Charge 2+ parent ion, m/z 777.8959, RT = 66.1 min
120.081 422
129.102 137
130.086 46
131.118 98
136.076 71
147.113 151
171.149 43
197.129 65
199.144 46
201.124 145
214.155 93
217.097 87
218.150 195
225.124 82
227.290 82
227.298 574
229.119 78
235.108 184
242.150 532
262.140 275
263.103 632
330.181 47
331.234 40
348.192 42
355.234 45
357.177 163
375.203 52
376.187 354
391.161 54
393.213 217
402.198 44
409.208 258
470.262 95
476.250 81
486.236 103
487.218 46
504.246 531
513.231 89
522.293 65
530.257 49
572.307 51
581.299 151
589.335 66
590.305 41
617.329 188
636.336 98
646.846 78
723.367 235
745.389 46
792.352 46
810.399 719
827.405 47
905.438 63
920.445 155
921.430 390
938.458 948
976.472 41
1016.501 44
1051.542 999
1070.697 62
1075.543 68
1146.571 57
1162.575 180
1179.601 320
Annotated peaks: {"147.113": "y1 +K", "262.140": "y2 +D", "409.208": "y3 +F", "522.293": "y4 +L", "636.336": "y5 +N", "723.367": "y6 +S", "810.399": "y7 +S", "938.458": "y8 +Q", "1051.542": "y9 +I", "1179.601": "y10 +Q", "590.305": "y10++", "646.846": "y11++ +L", "263.103": "b2 +FD", "376.187": "b3 +L", "504.246": "b4 +Q", "617.329": "b5 +I", "745.389": "b6 +Q", "1146.571": "b10", "129.102": "y1-H2O", "130.086": "y1-NH3", "920.445": "y8-H2O", "921.430": "y8-NH3", "1162.575": "y10-NH3", "581.299": "y10-H2O++", "486.236": "b4-H2O", "487.218": "b4-NH3", "235.108": "a2", "348.192": "a3", "476.250": "a4", "589.335": "a5", "201.124": "int. DL-CO", "214.155": "int. LQ-CO", "229.119": "int. DL", "242.150": "int. LQ", "355.234": "int. LQI", "357.177": "int. DLQ", "375.203": "int. NLF", "402.198": "int. SSNL", "470.262": "int. DLQI", "120.081": "immonium F"}
Interpretation: FDLQIQSSNLFDK
How sure: 99%
Runners-up: none found
Modifications: none | Molecular formula: C70H107N17O23 | Intensity explained: 80% | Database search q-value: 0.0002 | Source protein: Integrin alpha-V (ITGAV, P06756) | Species: Homo sapiens | Precursor neutral mass: 1553.777 Da | Residues whose order the peaks leave open: F1-D2

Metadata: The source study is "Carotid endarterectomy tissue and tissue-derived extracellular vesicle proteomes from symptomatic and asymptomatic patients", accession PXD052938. The sample was obtained from Homo sapiens. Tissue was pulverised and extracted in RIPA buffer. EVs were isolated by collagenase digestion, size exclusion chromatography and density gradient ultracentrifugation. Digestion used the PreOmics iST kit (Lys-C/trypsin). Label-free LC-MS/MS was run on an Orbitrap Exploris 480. Protease used: trypsin. The peptide ions were fragmented by HCD; the mass spectrometer was Orbitrap Exploris 480.